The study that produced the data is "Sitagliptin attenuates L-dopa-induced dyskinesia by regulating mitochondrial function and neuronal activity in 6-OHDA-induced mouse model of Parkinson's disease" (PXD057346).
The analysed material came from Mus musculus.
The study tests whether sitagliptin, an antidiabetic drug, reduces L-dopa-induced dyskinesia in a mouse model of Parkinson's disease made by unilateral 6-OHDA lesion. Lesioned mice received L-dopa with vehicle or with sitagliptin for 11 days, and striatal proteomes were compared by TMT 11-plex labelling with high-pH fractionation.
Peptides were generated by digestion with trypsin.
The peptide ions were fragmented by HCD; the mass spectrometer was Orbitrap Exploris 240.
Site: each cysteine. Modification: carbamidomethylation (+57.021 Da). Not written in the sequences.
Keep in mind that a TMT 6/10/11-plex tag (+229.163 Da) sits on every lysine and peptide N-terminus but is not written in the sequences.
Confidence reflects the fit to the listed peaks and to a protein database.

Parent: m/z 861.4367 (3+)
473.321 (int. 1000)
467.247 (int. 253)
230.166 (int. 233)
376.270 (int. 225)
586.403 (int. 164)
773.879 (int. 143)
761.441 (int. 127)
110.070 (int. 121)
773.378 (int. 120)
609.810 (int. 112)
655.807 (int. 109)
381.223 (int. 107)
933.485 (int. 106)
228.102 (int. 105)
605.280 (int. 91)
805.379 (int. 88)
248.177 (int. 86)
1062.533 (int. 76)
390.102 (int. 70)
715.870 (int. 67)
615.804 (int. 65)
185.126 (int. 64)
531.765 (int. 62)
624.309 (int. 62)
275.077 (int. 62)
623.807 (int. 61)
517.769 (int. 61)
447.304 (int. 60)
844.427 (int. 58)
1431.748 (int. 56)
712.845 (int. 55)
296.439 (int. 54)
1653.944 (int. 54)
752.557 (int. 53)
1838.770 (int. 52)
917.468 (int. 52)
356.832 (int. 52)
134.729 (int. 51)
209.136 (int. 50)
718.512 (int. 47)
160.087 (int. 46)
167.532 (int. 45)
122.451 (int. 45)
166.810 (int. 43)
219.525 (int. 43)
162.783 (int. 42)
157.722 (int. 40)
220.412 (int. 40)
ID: RFLDGDEM(ox)TLADCNLLPK - firm, 99%
Monoisotopic mass: 2581.3286 Da; Matched intensity: 58%
Fragment ions: 473.32: y2+; 467.25: b6++; 230.17: cleaved tag; 376.27: y1+; 586.40: y3+; 761.44: b4+; 655.81: b9++; 381.22: b4++; 933.49: b6+; 605.28: b8++; 805.38: b12++; 1062.53: b7+; 390.10: internal DCN; 185.13: internal LA; 531.77: b7++; 275.08: internal CN